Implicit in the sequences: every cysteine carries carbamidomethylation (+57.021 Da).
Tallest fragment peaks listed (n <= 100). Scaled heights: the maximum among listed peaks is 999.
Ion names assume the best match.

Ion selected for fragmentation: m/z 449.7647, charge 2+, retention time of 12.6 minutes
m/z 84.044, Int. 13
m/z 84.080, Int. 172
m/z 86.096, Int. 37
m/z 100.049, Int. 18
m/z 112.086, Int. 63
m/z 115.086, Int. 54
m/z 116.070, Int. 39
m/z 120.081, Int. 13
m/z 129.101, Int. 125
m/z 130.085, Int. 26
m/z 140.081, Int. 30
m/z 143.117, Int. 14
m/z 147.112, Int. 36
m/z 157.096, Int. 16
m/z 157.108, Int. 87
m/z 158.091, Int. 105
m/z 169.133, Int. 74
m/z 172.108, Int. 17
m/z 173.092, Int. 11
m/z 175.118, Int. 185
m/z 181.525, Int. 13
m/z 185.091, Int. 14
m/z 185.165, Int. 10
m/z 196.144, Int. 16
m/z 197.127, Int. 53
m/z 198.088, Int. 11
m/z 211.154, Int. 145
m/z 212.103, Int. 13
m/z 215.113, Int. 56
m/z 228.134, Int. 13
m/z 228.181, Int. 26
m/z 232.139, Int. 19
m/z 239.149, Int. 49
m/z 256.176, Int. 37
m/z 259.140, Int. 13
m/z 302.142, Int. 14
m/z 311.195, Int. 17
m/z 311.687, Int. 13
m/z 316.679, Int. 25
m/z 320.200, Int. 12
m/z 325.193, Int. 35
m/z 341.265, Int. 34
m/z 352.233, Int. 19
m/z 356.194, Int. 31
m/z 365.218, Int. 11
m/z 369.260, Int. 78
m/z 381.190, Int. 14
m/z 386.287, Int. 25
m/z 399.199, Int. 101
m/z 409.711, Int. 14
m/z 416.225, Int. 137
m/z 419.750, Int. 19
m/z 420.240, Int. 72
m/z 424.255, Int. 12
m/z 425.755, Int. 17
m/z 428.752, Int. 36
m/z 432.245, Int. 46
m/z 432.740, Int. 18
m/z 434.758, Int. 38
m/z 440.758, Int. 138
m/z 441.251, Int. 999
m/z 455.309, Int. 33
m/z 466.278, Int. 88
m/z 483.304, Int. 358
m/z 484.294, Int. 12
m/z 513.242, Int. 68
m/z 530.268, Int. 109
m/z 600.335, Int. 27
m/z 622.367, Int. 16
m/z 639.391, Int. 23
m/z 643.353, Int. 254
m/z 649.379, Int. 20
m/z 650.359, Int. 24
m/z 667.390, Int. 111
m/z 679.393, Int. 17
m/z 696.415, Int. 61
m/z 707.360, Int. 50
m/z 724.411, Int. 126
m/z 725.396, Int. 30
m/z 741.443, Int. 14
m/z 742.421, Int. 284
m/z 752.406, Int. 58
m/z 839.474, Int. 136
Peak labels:
- 175.118: y1 +R
- 232.139: y2 +G
- 416.225: y4 +PS
- 530.268: y5 +N
- 643.353: y6 +I
- 742.421: y7 +V
- 256.176: b2 +RV
- 369.260: b3 +I
- 483.304: b4 +N
- 667.390: b6 +PS
- 724.411: b7 +G
- 157.108: y1-H2O
- 158.091: y1-NH3
- 215.113: y2-NH3
- 302.142: y3-NH3
- 399.199: y4-NH3
- 513.242: y5-NH3
- 725.396: y7-NH3
- 239.149: b2-NH3
- 352.233: b3-NH3
- 466.278: b4-NH3
- 649.379: b6-H2O
- 650.359: b6-NH3
- 325.193: b6-H2O(2+)
- 228.181: a2
- 341.265: a3
- 455.309: a4
- 639.391: a6
- 696.415: a7
- 440.758: precursor-H2O(2+)
- 441.251: precursor-NH3(2+)
- 157.096: PS-CO internal
- 185.091: PS internal
- 212.103: NP internal
- 228.134: IN internal
- 424.255: VINP internal
- 86.096: imm(L/I)
- 112.086: imm(R-NH3)
Likeliest peptide: RVINPSGR [0.99]
Mods: none; Chemical formula: C37H67N15O11; Calculated monoisotopic mass: 897.5144 Da; Precursor mass error: +0.4 ppm; Intensity explained: 70%; Bonds covered: 6 of 7; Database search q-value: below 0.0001; Neutral mass: 897.515 Da; Order not fixed by the main ion series: P5-S6

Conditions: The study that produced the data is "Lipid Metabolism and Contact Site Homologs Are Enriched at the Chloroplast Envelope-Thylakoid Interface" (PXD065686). Species: Lathyrus oleraceus. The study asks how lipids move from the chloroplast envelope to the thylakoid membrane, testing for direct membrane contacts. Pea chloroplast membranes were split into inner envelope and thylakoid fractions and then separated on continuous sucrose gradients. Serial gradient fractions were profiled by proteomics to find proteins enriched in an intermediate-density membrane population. The sample: material: chloroplast membrane fraction; extract: sucrose gradient membrane fraction, in-gel tryptic digest. Digestion protease: trypsin. Measurements were performed with Orbitrap Eclipse as the instrument.